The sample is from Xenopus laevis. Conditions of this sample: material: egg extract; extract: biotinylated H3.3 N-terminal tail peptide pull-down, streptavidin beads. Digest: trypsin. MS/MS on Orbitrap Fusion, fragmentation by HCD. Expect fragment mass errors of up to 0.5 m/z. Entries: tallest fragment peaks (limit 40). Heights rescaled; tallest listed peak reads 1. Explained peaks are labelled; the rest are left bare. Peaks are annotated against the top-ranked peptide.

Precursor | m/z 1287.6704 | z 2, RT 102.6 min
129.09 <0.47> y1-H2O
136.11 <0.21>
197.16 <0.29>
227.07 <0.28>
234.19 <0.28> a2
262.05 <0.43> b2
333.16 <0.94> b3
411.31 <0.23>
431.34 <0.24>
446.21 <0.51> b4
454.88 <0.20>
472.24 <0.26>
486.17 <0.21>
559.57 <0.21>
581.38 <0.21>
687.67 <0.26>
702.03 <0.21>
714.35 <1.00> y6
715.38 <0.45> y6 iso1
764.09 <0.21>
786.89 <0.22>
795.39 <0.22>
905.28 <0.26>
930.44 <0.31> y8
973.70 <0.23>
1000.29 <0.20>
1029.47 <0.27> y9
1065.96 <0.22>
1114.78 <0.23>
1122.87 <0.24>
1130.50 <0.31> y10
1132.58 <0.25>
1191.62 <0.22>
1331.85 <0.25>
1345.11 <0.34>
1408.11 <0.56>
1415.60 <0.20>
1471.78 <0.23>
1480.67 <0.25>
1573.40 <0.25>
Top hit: NFALLGAGSGSEGGLITVTDPDLIEK
Assignment confidence: 90%
Calculated mass: 2573.3225 Da; Error: +1.5 ppm; Bond coverage: 7 of 25; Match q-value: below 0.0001; Order not fixed by the main ion series: N1-F2, L5-I16, T19-D20, P21-K26